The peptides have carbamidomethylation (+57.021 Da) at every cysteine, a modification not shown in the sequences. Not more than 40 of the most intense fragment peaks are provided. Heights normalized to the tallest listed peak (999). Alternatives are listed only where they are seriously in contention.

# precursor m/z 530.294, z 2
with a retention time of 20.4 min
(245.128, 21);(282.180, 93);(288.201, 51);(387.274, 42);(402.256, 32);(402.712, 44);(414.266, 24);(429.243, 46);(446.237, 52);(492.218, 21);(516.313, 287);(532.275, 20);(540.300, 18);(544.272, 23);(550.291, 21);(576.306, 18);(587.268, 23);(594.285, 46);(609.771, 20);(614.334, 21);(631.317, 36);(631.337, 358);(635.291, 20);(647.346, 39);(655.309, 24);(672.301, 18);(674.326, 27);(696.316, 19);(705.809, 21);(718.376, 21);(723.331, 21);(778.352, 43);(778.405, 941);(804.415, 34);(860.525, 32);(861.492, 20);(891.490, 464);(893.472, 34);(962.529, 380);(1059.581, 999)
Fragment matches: p 1059.581, y6 778.405, y7 891.490, y8 962.529, y5 631.337, y4 516.313, b3 282.180, y2 288.201, b4 429.243, y3 387.274, b6-H2O 655.309, b5 544.272
Possible sequences:
- PAIFDEVLR, confident, 99%
Modified residues: none
Formula: C49H78N12O14
Bond coverage: 7 of 8
Source protein: Adenylosuccinate synthetase (purA, B2UPQ6)
Protein positions: 154-162
Protein's organism: Akkermansia muciniphila
Observed mass: 1058.573 Da
Peptide ends: one end was not made by the enzyme

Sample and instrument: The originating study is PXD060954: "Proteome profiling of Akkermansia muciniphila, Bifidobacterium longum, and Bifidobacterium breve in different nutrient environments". Taxon: Akkermansia muciniphila ATCC BAA-835. Conditions of this sample: strain: ATCC BAA-835; treatment: monoculture; medium: BHI base medium; material: cell pellet; time: 24 h. Cleaved with trypsin. Instrument = timsTOF Pro.